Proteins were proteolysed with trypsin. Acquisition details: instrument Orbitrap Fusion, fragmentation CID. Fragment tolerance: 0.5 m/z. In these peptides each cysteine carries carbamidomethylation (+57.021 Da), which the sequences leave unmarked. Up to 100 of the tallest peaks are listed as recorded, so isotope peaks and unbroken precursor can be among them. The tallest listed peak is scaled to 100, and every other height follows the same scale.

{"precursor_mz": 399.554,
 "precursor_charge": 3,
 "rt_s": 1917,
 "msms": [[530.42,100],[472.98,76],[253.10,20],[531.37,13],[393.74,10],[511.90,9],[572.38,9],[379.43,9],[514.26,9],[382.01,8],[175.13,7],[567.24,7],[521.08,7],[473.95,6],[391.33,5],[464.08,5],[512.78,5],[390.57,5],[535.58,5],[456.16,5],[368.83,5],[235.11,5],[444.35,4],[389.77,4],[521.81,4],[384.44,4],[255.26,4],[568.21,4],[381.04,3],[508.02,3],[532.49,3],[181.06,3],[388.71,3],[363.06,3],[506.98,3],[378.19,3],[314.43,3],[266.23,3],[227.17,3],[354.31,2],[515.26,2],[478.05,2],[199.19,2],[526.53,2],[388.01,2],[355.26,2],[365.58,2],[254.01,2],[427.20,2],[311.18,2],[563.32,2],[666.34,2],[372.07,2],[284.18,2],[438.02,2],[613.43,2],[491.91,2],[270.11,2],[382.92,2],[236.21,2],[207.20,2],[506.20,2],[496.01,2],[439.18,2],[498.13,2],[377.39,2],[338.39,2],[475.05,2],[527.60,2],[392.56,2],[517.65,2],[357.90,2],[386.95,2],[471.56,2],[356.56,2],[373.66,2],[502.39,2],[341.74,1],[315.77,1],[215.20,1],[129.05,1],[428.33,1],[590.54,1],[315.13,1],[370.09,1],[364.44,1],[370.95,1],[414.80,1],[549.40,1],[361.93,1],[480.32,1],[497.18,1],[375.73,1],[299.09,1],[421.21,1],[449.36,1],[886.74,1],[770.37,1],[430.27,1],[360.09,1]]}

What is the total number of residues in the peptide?
9 residues.

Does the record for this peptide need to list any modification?
Negative.

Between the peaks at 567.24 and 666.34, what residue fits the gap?
Observed 99.10, residue mass 99.07, matched to valine (V).

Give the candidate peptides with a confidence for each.
HDWQVSLRR (firm)

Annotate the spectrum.
| m/z | ion |
|---|---|
| 175.13 | y1+ |
| 444.35 | y3+ |
| 266.23 | y4++ |
| 472.98 | y7++ |
| 530.42 | y8++ |
| 253.10 | b2+ |
| 567.24 | b4+ |
| 284.18 | b4++ |
| 666.34 | b5+ |
| 511.90 | b8++ |
| 514.26 | y4-NH3+ |
| 235.11 | b2-H2O+ |
| 393.74 | precursor-H2O+++ |
| 515.26 | y4-NH3+ isotope |

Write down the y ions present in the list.
y1, y3, y4, y7 and y8.